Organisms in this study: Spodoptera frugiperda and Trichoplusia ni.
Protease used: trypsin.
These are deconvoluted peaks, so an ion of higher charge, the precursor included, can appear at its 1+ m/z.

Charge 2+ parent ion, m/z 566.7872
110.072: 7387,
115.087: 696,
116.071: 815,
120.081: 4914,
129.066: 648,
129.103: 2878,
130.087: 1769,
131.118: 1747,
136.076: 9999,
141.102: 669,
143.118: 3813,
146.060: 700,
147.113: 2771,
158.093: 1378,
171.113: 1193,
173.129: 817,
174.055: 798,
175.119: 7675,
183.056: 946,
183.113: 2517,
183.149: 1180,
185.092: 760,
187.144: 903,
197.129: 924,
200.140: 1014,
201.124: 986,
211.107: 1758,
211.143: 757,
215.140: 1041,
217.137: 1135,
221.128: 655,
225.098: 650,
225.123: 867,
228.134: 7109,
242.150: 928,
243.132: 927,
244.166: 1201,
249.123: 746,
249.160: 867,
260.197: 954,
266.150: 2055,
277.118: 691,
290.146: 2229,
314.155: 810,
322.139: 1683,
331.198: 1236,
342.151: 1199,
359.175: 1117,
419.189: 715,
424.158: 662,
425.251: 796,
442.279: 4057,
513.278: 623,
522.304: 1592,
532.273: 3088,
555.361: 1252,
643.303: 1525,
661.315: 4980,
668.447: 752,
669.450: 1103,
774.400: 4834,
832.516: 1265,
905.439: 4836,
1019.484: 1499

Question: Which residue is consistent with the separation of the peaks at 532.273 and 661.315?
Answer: The spacing comes out at 129.042. That corresponds to glutamate (E), residue mass 129.043.

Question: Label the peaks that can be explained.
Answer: y1-NH3 158.093 | y1 175.119 | a2 200.140 | b2-NH3 211.107 | b2 228.134 | y2 290.146 | b3-NH3 342.151 | b3 359.175 | y3 419.189 | y4 532.273 | y5-H2O 643.303 | y5 661.315 | y6 774.400 | y7 905.439 | y8 1019.484

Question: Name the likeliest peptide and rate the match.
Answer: LNMLELEDR
Chance of being right: 99%

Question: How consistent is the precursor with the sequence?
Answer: +0.4 ppm, based on a calculated m/z of 566.7870.

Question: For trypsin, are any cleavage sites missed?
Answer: None.

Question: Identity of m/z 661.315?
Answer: Peak at m/z 661.315, assigned y5: the last 5 residues (ELEDR), charge 1+.

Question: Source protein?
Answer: RNA polymerase II subunit B1 CTD phosphatase RPAP2 homolog (LOC118262983, A0A9R0CVK7, Spodoptera frugiperda), residues 408 to 416; number of other genes with the same peptide: 2.